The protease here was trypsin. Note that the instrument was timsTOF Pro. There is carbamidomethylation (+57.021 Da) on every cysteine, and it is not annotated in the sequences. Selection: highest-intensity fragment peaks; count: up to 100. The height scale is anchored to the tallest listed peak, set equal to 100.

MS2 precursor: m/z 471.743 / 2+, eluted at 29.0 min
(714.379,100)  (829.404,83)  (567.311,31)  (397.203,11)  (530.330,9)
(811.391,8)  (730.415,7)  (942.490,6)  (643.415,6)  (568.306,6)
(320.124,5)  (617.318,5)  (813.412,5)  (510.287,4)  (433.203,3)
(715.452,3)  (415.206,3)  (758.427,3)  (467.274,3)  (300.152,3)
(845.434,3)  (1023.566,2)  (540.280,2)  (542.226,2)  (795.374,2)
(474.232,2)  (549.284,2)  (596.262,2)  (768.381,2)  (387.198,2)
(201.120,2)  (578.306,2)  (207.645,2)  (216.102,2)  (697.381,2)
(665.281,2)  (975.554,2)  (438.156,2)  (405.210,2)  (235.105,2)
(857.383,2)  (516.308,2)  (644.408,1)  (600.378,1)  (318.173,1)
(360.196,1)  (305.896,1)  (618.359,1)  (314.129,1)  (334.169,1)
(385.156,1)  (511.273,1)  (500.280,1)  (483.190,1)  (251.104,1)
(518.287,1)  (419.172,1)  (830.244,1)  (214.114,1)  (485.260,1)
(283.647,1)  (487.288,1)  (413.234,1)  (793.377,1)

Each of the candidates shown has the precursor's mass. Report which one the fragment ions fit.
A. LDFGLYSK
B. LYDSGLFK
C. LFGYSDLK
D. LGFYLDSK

Choose A, LDFGLYSK.

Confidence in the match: 99%
Labelled peaks: y6 714.379; y7 829.404; y5 567.311; y3 397.203; y7-H2O 811.391; precursor 942.490; int. DFG 320.124; y4 510.287; b4 433.203; y7^2 415.206; a2 201.120; a4 405.210